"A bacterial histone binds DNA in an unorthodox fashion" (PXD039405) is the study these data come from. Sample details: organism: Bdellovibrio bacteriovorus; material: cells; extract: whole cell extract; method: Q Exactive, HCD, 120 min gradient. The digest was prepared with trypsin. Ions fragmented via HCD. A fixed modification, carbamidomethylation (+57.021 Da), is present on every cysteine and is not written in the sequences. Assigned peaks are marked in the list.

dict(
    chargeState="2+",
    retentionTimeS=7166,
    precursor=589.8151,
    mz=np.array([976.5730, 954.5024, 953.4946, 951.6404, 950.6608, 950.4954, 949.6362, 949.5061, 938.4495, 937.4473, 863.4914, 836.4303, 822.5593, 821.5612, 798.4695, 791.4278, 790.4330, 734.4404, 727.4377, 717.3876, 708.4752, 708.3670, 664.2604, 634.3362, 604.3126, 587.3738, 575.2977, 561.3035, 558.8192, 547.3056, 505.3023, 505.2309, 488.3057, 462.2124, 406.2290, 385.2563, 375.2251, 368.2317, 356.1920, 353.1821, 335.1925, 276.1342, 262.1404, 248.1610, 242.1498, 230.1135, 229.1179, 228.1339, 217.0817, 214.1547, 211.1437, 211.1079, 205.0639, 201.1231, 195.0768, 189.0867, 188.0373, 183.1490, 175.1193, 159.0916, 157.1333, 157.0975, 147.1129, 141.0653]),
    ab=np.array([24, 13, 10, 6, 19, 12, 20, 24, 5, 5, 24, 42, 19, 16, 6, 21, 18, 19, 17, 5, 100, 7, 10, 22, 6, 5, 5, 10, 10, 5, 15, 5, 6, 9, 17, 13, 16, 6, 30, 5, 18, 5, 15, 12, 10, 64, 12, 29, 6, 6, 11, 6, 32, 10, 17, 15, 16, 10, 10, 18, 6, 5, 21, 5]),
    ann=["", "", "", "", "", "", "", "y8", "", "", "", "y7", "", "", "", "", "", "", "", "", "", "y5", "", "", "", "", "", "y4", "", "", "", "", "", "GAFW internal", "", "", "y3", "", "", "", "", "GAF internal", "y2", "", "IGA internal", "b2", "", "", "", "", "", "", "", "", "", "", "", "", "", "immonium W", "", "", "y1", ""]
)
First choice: TQIGAFWLDK
Assignment confidence: firm
Calculated monoisotopic mass: 1177.6132 Da | Precursor error: +2.1 ppm | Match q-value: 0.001 | Measured neutral mass: 1177.616 Da
Likely co-fragmented peptide: SEEGNFFYGVEVASTK/3 at m/z 588.61, with b2 217.08, y2 248.16, y3 335.19, y4 406.23, y6 634.34, b6 664.26, y8 790.43, y9 953.49